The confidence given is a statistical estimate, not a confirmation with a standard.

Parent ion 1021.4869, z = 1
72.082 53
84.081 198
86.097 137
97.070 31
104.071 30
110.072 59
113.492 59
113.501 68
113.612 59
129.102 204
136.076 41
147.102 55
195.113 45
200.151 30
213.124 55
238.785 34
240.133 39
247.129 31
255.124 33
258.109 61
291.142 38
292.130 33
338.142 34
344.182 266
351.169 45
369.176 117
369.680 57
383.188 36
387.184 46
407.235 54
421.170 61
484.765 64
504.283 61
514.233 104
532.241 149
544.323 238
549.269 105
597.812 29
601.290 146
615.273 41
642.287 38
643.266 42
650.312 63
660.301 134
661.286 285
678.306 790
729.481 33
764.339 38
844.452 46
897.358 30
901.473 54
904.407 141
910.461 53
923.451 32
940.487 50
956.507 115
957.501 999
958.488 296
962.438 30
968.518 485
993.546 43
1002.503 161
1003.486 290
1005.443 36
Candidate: KEYQEPEV (prob. 0.99)
Precursor error: +3.2 ppm
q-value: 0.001
Neutral mass: 1020.480 Da
Assignments: [(247.129, "y2"), (344.182, "y3"), (601.290, "y5"), (764.339, "y6"), (549.269, "b4"), (678.306, "b5"), (904.407, "b7"), (532.241, "b4-NH3"), (660.301, "b5-H2O"), (661.286, "b5-NH3"), (650.312, "a5"), (1003.486, "precursor-H2O"), (421.170, "EYQ internal"), (72.082, "V immonium"), (84.081, "K-NH3 immonium"), (136.076, "Y immonium")]

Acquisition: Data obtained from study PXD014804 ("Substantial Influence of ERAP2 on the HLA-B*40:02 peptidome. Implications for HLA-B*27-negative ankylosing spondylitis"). The origin of the sample is Homo sapiens. Sample details: strain: HMy2.C1R transfected with HLA-B*40:02; material: B lymphoblastoid cells; extract: HLA class I-bound peptides (W6/32 immunoaffinity, acid elution). Measurement was carried out with no protease digestion. Note that the data were acquired on Q Exactive with HCD fragmentation.